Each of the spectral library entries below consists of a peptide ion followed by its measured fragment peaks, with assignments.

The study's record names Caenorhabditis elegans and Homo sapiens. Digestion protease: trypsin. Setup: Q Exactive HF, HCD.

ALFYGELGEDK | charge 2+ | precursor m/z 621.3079
86.097 = 100 [imm L/I]
87.056 = 5
101.072 = 10
102.055 = 10 [imm E]
110.072 = 24
115.087 = 4
117.103 = 11
120.081 = 91 [imm F]
129.103 = 23 [y1-H2O]
130.087 = 15 [y1-NH3]
136.076 = 37 [imm Y]
141.102 = 5
142.086 = 4
143.081 = 5
143.118 = 6 [int(LG-CO)]
147.113 = 23 [y1]
155.081 = 6
157.097 = 6
157.134 = 48 [a2]
159.076 = 5 [int(GE-CO)]
169.097 = 9
171.113 = 5 [int(LG)]
173.129 = 15
175.119 = 9
185.092 = 6
185.129 = 28 [b2]
185.165 = 5
187.071 = 7 [int(GE)]
187.108 = 20
187.144 = 5
197.129 = 6
199.180 = 8
201.123 = 15
215.139 = 5
229.118 = 6
232.112 = 15
233.165 = 7
243.080 = 5
244.093 = 13
249.124 = 5
258.108 = 4
260.107 = 23
260.197 = 4
262.140 = 13 [y2]
263.139 = 6
268.166 = 8
269.125 = 4
283.144 = 19 [int(FY-CO)]
287.175 = 4
300.156 = 5 [int(GEL)]
311.139 = 5 [int(FY)]
332.198 = 7 [b3]
333.212 = 7
340.149 = 6
350.135 = 5 [int(YGE)]
415.183 = 5 [int(LGED)]
448.204 = 15 [y4]
561.287 = 12 [y5]
583.276 = 7
603.379 = 7
747.355 = 29 [y7]
834.422 = 5
910.420 = 19 [y8]
1057.488 = 9 [y9]
Certainty: almost certain, 99%

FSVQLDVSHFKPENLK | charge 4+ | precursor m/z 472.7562
130.086 = 11 [y1-NH3]
136.076 = 16
140.143 = 20
143.118 = 100
147.113 = 16 [y1]
159.113 = 42
162.092 = 13
171.113 = 22
171.149 = 9
175.119 = 31
183.186 = 12
185.165 = 9
187.108 = 43
187.145 = 8
189.087 = 7
193.097 = 10
197.128 = 15
199.145 = 13
201.123 = 7
207.113 = 21 [a2]
210.054 = 7
213.160 = 7
215.140 = 9
225.098 = 14
228.135 = 12
229.120 = 7
235.108 = 15 [b2]
239.212 = 80
251.150 = 8
253.093 = 16
267.207 = 40
286.144 = 9
303.179 = 7
352.161 = 7
354.240 = 11
366.178 = 8
383.719 = 28
410.725 = 14
425.336 = 12
439.194 = 10
456.255 = 8
467.186 = 15
482.253 = 13
506.782 = 10 [y8 2+]
512.946 = 8
513.278 = 9
516.290 = 38
550.298 = 11 [y9 2+]
552.281 = 8
580.275 = 13
599.835 = 7 [y10 2+]
600.336 = 22 [y5]
629.375 = 33
651.350 = 7
657.346 = 12 [y11 2+]
679.346 = 9
713.889 = 8 [y12 2+]
728.432 = 10 [y6]
766.433 = 12
769.406 = 8 [y13-NH3 2+]
769.917 = 7
875.502 = 8 [y7]
895.478 = 8
921.463 = 7
Certainty: almost certain, 99%

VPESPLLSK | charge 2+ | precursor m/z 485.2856
70.066 = 74 [imm P]
72.081 = 54 [imm V]
74.061 = 5
82.053 = 6
84.045 = 10 [imm E-H2O]
84.082 = 20 [imm K-NH3]
86.097 = 71 [imm L/I]
101.072 = 16
102.055 = 10 [imm E]
110.071 = 21
120.081 = 17
129.066 = 9
129.102 = 33 [y1-H2O]
130.087 = 23 [y1-NH3]
136.076 = 66
136.087 = 6
143.119 = 7
147.113 = 39 [y1]
159.091 = 9
169.134 = 20 [a2]
173.129 = 19 [int(LS-CO)]
175.087 = 6
175.120 = 8
183.113 = 10 [int(LS-H2O)]
193.098 = 6
197.104 = 12
197.128 = 13 [b2]
199.108 = 30 [int(PE-CO)]
201.123 = 11 [int(LS)]
202.108 = 7
211.144 = 7 [int(PL)]
215.140 = 5
216.134 = 9 [y2-H2O]
225.099 = 19
227.103 = 33 [int(PE)]
234.146 = 22 [y2]
244.166 = 13
258.147 = 6
288.202 = 7
296.125 = 5 [int(PES-H2O)]
298.177 = 7 [a3]
314.135 = 18 [int(PES)]
324.229 = 5 [int(PLL)]
333.192 = 12
339.166 = 7
347.229 = 14 [y3]
403.230 = 5
409.210 = 5
411.261 = 8 [int(SPLL)]
426.744 = 12 [y8-H2O 2+]
435.750 = 100 [y8 2+]
516.312 = 6
524.273 = 10 [int(PESPL)]
557.366 = 23 [y5]
590.326 = 6
609.361 = 7
626.387 = 5 [y6-H2O]
632.333 = 5
637.358 = 9 [int(PESPLL)]
644.399 = 42 [y6]
677.360 = 10
755.437 = 6 [y7-H2O]
773.443 = 31 [y7]
870.494 = 15 [y8]
Certainty: almost certain, 99%

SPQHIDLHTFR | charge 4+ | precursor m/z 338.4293
110.072 = 20 [imm H]
115.087 = 2
120.081 = 100 [imm F]
129.102 = 19
130.086 = 19
136.076 = 17
138.066 = 2
143.118 = 3
147.113 = 43
155.081 = 2
157.097 = 2 [a2]
175.119 = 8 [y1]
183.150 = 2
191.118 = 68
197.129 = 2
201.125 = 2
204.134 = 4
210.064 = 1
219.113 = 9
221.104 = 2
221.128 = 1
223.156 = 4
226.119 = 2
233.166 = 4
240.134 = 6
248.115 = 1
249.097 = 3
251.150 = 3
253.165 = 1
267.149 = 8
271.646 = 4 [y4-H2O 2+]
271.818 = 3
272.172 = 2
280.652 = 5 [y4 2+]
283.144 = 25
292.166 = 4
295.144 = 9 [b3-H2O]
302.661 = 4
306.670 = 3
310.176 = 36
311.139 = 4
312.419 = 1
321.158 = 1
322.188 = 3 [y2]
328.189 = 3 [y5-H2O 2+]
348.168 = 2
363.178 = 2 [int(PQH)]
366.179 = 2 [int(HID)]
394.707 = 2 [y6 2+]
414.271 = 2
415.275 = 3
423.235 = 8 [y3]
442.241 = 2 [y7-H2O 2+]
457.245 = 35
477.214 = 2
515.283 = 4
519.777 = 2 [y8 2+]
560.298 = 3 [y4]
579.282 = 5
591.292 = 2 [int(PQHID)]
604.315 = 13
673.385 = 2 [y5]
788.406 = 3 [y6]
901.492 = 2 [y7]
Certainty: almost certain, 99%

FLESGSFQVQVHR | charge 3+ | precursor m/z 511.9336
110.072 = 15 [imm H]
120.081 = 100 [imm F]
129.102 = 16
130.087 = 11
136.076 = 23
141.102 = 3
143.118 = 5
147.113 = 17
155.081 = 4
159.092 = 5
166.062 = 8
169.097 = 3
169.133 = 5
173.129 = 18
175.120 = 24 [y1]
183.113 = 4
183.150 = 4
185.128 = 4
185.165 = 4
187.108 = 3
187.145 = 7
194.081 = 4
197.128 = 7
198.087 = 5
201.124 = 11
207.113 = 4 [int(SF-CO)]
209.140 = 4 [int(VH-CO)]
211.144 = 3
212.104 = 3
215.139 = 8 [int(LE-CO)]
217.135 = 3
220.108 = 7
233.165 = 29 [a2]
235.109 = 4 [int(SF)]
237.136 = 30 [int(VH)]
243.134 = 3 [int(LE)]
251.150 = 6
258.144 = 8
260.198 = 4
261.159 = 6 [b2]
267.109 = 4
272.173 = 4
276.160 = 11
286.142 = 4
288.203 = 4
295.150 = 3 [y2-NH3]
310.212 = 7
312.180 = 8 [y2]
366.177 = 18
399.223 = 3
411.248 = 7 [y3]
413.215 = 12
494.273 = 4
502.277 = 3
531.286 = 3
539.307 = 11 [y4]
549.276 = 3
638.373 = 13 [y5]
714.415 = 3
766.435 = 9 [y6]
821.400 = 3
822.410 = 5
913.497 = 3 [y7]
1057.551 = 3 [y9]
Certainty: almost certain, 99%

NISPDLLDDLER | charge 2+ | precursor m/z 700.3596
101.072 = 4
102.055 = 5 [imm E]
110.072 = 11
116.071 = 2
120.081 = 18
129.102 = 8
130.065 = 3
130.087 = 5
136.076 = 19
141.102 = 7
143.118 = 3
147.113 = 9
155.118 = 13
157.097 = 7 [int(SP-CO)]
159.092 = 9
173.129 = 5 [int(IS-CO)]
175.119 = 24 [y1]
183.113 = 16 [int(IS-H2O)]
185.092 = 7 [int(SP)]
185.165 = 11
187.108 = 3
187.144 = 3
197.129 = 3
199.108 = 3
199.181 = 3 [int(LL-CO)]
200.140 = 100 [a2]
201.123 = 7 [int(IS)]
211.108 = 16 [b2-NH3]
213.087 = 14 [int(PD)]
213.160 = 5
215.140 = 4
221.129 = 3
227.102 = 5
227.175 = 2 [int(LL)]
228.134 = 49 [b2]
229.116 = 4
233.165 = 4
249.124 = 2
249.160 = 5
256.129 = 8
280.130 = 3
282.108 = 3 [int(SPD-H2O)]
297.156 = 2 [b3-H2O]
298.141 = 6 [b3-NH3]
300.118 = 11 [int(SPD)]
304.160 = 4 [y2]
315.166 = 14 [b3]
326.171 = 9 [int(PDL)]
385.205 = 4
413.201 = 4 [int(ISPD)]
417.246 = 20 [y3]
532.273 = 18 [y4]
543.278 = 8 [y9 2+]
554.280 = 2 [int(PDLLD)]
647.300 = 16 [y5]
760.384 = 18 [y6]
873.470 = 27 [y7]
926.530 = 4
971.467 = 3 [y8-NH3]
988.497 = 15 [y8]
1056.531 = 6
1085.549 = 48 [y9]
1154.559 = 2
1172.580 = 43 [y10]
Certainty: almost certain, 99%